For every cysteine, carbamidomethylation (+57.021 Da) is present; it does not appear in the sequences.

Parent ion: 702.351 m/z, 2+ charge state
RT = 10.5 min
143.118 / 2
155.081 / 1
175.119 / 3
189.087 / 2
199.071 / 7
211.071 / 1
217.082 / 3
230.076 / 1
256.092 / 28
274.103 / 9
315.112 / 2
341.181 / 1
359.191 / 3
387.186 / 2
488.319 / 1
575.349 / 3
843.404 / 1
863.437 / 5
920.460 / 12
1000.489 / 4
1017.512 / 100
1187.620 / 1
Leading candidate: DTGLPGCQSSLLR
Match confidence: 0.99
Mods: only the fixed ones; Chemical formula: C57H98N18O21S; Backbone bonds with an ion: 8 of 12; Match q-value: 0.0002; Precursor neutral mass: 1402.687 Da; Order taken from the database: D1-T2, C7-Q8, S10-L12
Peaks accounted for: y1 175.119, y4 488.319, y5 575.349, y7 863.437, y8 920.460, y9 1017.512, y11 1187.620, b2 217.082, b3 274.103, b4 387.186, y9-NH3 1000.489, b2-H2O 199.071, b3-H2O 256.092, a2 189.087, a4 359.191, PG internal 155.081, PGC internal 315.112

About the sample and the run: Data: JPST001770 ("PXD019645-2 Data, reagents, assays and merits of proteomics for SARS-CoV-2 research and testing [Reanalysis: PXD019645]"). The protease here was trypsin. Instrument for these spectra: Orbitrap Fusion Lumos.